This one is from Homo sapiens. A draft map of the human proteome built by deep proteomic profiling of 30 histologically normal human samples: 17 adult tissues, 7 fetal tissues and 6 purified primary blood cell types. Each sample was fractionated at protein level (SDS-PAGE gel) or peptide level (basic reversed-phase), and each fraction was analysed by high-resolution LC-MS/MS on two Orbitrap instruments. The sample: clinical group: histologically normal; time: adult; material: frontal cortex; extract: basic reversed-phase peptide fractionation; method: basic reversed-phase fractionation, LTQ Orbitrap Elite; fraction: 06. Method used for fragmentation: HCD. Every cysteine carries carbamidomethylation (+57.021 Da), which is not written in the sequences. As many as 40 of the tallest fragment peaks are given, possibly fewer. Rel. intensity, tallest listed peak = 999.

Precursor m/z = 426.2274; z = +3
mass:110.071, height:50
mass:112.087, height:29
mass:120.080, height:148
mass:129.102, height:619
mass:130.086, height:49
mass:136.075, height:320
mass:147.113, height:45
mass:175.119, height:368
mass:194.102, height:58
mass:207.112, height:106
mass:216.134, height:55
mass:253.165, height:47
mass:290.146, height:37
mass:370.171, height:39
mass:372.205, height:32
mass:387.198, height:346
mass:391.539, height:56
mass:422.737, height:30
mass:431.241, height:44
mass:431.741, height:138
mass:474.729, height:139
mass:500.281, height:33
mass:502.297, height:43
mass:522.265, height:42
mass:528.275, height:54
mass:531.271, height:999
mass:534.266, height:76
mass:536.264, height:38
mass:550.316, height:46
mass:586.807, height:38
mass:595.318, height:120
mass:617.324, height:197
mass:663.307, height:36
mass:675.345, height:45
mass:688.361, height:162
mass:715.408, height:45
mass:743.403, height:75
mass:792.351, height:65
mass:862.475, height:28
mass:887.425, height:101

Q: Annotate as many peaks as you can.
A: y1 +R at 175.119 | y2 +D at 290.146 | y3 +P at 387.198 | y3(2+) at 194.102 | y4 +F at 534.266 | y5 +E at 663.307 | y6 +E at 792.351 | y7(2+) +R at 474.729 | y8(2+) +I at 531.271 | y9(2+) +K at 595.318 | b2 +SK at 216.134 | b6 at 743.403 | b6(2+) at 372.205 | y3-NH3 at 370.171 | y8-H2O(2+) at 522.265 | y9-NH3(2+) at 586.807 | a6 at 715.408 | int(IREE) at 528.275 | imm(R-NH3) at 112.087 | imm(F) at 120.080

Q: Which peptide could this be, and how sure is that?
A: SKIREEFPDR - firm, 99%

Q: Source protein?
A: Tubulin beta-4A chain (TUBB4A, P04350), residues 153 to 162 (shared; other genes: 1).

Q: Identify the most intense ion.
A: The ion observed at m/z 531.271 is y8(2+). It represents the last 8 residues (IREEFPDR), charge 2+.

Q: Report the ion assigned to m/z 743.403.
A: At m/z 743.403: b6, corresponding to the first 6 residues (SKIREE), charge 1+.

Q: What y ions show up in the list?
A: y1, y2, y3, y4, y5, y6, y7, y8 and y9.